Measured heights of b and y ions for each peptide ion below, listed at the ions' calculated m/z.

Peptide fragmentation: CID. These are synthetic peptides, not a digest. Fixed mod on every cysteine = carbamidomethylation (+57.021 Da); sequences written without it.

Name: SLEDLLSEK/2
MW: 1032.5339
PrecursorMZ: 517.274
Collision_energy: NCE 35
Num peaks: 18
147.11 2 y1
201.12 228 b2
276.16 16 y2
295.18 1 y5++
330.17 58 b3
363.19 255 y3
417.22 19 y7++
445.19 31 b4
473.76 24 y8++
476.27 100 y4
558.28 51 b5
589.36 44 y5
671.36 146 b6
704.38 215 y6
758.39 18 b7
833.43 999 y7
887.44 17 b8
946.51 2 y8

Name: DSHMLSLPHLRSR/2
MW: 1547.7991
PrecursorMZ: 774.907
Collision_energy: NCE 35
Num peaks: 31
262.15 9 y2
336.14 2 b6++
340.13 33 b3
383.23 5 y6++
392.69 2 b7++
418.25 6 y3
441.21 4 b8++
471.17 44 b4
483.29 11 y8++
531.34 13 y4
539.83 11 y9++
566.28 8 b10++
584.25 37 b5
605.35 19 y10++
644.33 20 b11++
668.40 11 y5
671.28 29 b6
673.88 31 y11++
717.39 999 y12++
765.45 386 y6
784.37 12 b7
878.53 16 y7
881.42 6 b8
965.56 19 y8
1018.48 15 b9
1078.65 14 y9
1131.56 10 b10
1209.69 6 y10
1287.66 11 b11
1346.75 4 y11
1374.69 21 b12

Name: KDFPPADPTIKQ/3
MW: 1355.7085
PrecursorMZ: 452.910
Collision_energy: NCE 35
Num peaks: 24
147.08 391 y1
196.10 42 b3++
244.13 15 b2
245.16 46 y4++
275.17 121 y2
293.16 40 b5++
351.20 50 y6++
386.19 87 b7++
386.71 87 y7++
388.26 92 y3
391.20 26 b3
434.71 999 b8++
435.24 999 y8++
488.25 182 b4
489.30 74 y4
541.78 477 b10++
557.30 129 y10++
585.30 63 b5
586.36 335 y5
605.83 664 b11++
614.81 227 y11++
656.34 23 b6
771.37 7 b7
1082.55 46 b10

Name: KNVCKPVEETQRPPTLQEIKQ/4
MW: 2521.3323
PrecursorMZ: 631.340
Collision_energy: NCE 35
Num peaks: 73
194.63 1 y3++
243.14 37 b6+++
243.15 37 b2
251.63 1 b4++
259.15 22 y4++
275.17 72 y2
276.16 15 b7+++
319.17 2 b8+++
323.18 10 y5++
342.21 30 b3
362.19 6 b9+++
364.20 9 b6++
388.26 114 y3
413.73 43 b7++
430.25 18 y7++
438.56 86 b11+++
446.59 9 y11+++
478.26 58 b8++
480.27 24 y12+++
490.59 44 b12+++
502.24 70 b4
517.30 55 y4
523.29 46 y13+++
527.30 50 y9++
542.78 64 b9++
555.29 75 b14+++
566.30 63 y14+++
593.30 115 b10++
599.32 150 y15+++
631.67 1 y16+++
645.36 21 y5
657.33 35 b11++
669.35 280 b17+++
669.38 280 y11++
674.37 47 y17+++
712.37 999 b18+++
719.90 97 y12++
727.39 210 b6
727.72 210 y18+++
735.38 93 b12++
750.06 349 b19+++
758.44 38 y6
760.74 225 y19+++
783.91 41 b13++
784.43 203 y13++
798.75 453 y20+++
826.46 134 b7
832.43 103 b14++
848.95 228 y14++
859.49 68 y7
882.96 226 b15++
898.48 59 y15++
939.50 169 b16++
947.01 253 y16++
955.50 12 b8
956.54 33 y8
1003.53 191 b17++
1011.05 20 y17++
1053.59 31 y9
1068.05 533 b18++
1084.55 9 b9
1091.07 16 y18++
1124.59 541 b19++
1140.60 1 y19++
1185.59 3 b10
1188.64 2 b20++
1197.63 1 y20++
1209.69 3 y10
1313.65 1 b11
1337.75 1 y11
1438.80 1 y12
1469.75 1 b12
1893.01 1 y16

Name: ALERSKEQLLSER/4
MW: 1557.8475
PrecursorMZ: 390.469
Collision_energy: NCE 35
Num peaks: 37
175.12 187 y1
185.13 39 b2
196.10 22 y3++
229.14 1 b6+++
235.64 3 b4++
252.64 27 y4++
272.15 1 b7+++
279.16 1 b5++
304.16 29 y2
309.18 8 y5++
314.17 6 b3
314.84 5 b8+++
343.20 196 b6++
352.53 126 b9+++
373.21 30 y6++
391.19 1 y3
407.72 3 b7++
415.90 6 y10+++
419.24 21 b11+++
437.74 1 y7++
458.92 290 y11+++
462.25 4 b12+++
470.27 18 b4
471.75 116 b8++
496.61 56 y12+++
504.28 72 y4
528.30 999 b9++
545.30 4 y9++
557.30 5 b5
584.84 37 b10++
617.36 1 y5
628.35 1 b11++
685.40 2 b6
745.42 1 y6
814.44 1 b7
874.46 1 y7
942.50 1 b8